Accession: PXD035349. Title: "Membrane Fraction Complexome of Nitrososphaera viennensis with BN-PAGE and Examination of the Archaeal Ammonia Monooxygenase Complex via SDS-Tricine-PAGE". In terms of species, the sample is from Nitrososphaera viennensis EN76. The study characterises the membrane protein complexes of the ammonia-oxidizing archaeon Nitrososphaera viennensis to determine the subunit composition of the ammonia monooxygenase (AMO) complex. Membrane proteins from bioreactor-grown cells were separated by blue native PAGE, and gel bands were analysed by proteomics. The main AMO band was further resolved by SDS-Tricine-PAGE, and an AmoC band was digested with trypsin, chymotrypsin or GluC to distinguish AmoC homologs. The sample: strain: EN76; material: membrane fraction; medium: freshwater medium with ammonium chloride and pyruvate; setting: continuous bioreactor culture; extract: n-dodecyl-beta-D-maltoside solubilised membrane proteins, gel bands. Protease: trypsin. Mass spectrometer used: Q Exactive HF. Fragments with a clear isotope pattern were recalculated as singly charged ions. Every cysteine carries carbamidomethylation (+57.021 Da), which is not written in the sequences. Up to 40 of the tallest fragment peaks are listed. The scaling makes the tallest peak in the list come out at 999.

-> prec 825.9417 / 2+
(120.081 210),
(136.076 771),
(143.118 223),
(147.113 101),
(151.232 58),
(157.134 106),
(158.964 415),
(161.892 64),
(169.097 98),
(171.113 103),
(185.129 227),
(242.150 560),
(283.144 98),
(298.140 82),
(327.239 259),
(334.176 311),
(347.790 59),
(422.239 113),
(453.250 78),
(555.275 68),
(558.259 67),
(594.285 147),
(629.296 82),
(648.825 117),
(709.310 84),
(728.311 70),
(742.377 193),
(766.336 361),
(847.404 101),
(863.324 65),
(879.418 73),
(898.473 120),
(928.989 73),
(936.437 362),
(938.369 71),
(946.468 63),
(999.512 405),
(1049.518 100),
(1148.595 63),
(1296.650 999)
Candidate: ALGIPAETGVLATM[+31.9898]FK [fairly confident, 90%]
PTMs: dioxidation on M14
Calculated mass: 1649.8698 Da
Error: -0.6 ppm
Backbone bonds with an ion: 9 of 15
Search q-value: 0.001
Protein: A-type ATP synthase subunit I (atpI, A0A060HN12)
Protein's organism: Nitrososphaera viennensis
Peak annotations:
120.081	imm. F
143.118	internal-LG-CO
147.113	y1
157.134	a2
169.097	internal-PA
171.113	internal-LG
185.129	b2
242.150	b3
298.140	internal-PAE
555.275	internal-PAETGV
558.259	y4
629.296	y5
648.825	y12++
742.377	y6
898.473	y8
999.512	y9
1296.650	y12